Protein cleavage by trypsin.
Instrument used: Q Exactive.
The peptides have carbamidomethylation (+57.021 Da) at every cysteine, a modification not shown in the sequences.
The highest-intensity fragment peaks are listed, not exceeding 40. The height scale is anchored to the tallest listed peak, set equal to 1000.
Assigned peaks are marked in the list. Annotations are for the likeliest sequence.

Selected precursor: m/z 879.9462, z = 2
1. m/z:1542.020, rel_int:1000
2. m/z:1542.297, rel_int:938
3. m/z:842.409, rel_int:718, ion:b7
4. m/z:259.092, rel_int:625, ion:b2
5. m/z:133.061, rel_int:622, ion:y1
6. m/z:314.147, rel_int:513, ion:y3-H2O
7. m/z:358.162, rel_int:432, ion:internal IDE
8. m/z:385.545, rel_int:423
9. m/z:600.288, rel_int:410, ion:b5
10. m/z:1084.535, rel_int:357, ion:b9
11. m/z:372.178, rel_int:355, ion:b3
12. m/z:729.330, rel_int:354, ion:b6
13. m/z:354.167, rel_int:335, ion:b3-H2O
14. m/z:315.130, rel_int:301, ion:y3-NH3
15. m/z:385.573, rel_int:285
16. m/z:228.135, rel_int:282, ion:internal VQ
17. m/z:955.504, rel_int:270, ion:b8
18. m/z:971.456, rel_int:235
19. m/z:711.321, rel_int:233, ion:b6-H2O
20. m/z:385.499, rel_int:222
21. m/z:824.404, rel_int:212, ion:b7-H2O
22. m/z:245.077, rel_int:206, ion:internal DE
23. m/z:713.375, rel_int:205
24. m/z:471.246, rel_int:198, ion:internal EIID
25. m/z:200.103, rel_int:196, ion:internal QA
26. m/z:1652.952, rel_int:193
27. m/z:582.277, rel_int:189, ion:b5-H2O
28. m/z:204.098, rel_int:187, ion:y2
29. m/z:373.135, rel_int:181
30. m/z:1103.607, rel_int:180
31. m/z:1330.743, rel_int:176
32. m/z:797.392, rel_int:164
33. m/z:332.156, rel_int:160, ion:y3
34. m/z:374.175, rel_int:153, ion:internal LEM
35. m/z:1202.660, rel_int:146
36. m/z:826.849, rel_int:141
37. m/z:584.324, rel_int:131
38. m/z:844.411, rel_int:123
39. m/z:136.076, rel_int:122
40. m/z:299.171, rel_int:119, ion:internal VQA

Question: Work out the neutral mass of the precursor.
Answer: 1757.878 Da, i.e. (m/z − 1.00728) × 2.

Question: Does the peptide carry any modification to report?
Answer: No, nothing to report.

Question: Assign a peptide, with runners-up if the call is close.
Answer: EEIIDELLEMLVQAN
Conf.: 0.99

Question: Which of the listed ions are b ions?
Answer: b2, b3, b5, b6, b7, b8 and b9.

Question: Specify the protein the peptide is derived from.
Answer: PTS sugar transporter subunit IIA (FUT82_06375, A0A0B7GQQ6, Treponema phagedenis), residues 22 to 36.

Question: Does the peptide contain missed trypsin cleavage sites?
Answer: None present.

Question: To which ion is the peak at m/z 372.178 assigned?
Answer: m/z 372.178: b3, the first 3 residues (EEI), charge 1+.